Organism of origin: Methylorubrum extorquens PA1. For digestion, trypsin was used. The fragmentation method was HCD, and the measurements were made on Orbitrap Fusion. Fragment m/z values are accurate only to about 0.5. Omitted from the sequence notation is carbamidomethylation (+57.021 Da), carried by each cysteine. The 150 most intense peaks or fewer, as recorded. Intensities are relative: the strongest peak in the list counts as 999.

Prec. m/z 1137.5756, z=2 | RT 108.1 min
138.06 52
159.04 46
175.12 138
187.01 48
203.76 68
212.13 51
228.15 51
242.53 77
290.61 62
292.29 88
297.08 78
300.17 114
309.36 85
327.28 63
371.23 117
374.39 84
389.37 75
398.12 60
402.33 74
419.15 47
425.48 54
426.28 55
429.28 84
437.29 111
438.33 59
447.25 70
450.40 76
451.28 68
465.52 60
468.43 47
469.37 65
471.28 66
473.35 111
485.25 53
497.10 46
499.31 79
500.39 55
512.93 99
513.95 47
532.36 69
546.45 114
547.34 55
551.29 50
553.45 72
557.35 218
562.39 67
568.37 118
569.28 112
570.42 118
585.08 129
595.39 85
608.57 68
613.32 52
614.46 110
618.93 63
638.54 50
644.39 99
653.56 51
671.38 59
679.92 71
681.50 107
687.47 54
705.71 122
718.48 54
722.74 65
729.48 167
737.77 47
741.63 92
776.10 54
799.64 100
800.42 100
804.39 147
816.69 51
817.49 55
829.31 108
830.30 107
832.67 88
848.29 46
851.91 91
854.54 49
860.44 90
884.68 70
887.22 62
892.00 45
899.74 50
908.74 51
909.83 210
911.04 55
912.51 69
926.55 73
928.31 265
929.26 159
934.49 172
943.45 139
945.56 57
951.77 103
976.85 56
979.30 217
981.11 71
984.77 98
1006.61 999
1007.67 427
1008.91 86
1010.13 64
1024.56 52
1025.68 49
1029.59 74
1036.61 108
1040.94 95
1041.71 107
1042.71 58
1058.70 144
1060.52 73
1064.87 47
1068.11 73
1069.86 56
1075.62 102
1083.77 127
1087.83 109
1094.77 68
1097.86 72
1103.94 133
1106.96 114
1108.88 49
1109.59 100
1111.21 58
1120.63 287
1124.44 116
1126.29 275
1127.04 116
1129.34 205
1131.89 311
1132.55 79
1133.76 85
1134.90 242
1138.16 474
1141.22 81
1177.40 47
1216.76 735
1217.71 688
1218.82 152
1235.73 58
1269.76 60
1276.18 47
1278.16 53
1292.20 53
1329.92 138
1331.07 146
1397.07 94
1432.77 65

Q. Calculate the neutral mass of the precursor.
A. 2273.137 Da, found by subtracting 1.00728 from the m/z and multiplying the difference by 2.

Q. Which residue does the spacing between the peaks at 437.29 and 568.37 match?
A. The residue matching the gap of 131.08 is methionine (M), residue mass 131.04.

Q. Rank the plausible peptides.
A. GELFGAGNAQLPLPPMLMFDR
Confidence: 0.99

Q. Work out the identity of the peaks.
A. 175.12 (y1+), 437.29 (y3+), 568.37 (y4+), 681.50 (y5+), 1006.61 (y8+), 1216.76 (y10+), 1329.92 (y11+), 300.17 (b3+), 447.25 (b4+), 817.49 (b9+), 945.56 (b10+), 1058.70 (b11+), 429.28 (b4-H2O+), 557.35 (b6-H2O+), 614.46 (b7-H2O+), 799.64 (b9-H2O+), 1041.71 (b11-NH3+), 718.48 (a8+), 729.48 (b8-NH3+ or y12++), 1007.67 (y8+ M+1), 1042.71 (b11-NH3+ M+1), 1217.71 (y10+ M+1)

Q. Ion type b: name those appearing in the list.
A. b3, b4, b9, b10 and b11.

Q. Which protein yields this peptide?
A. 3-hydroxydecanoyl-[acyl-carrier-protein] dehydratase (fabA, A0A1S1P7Z1), residues 30 to 50.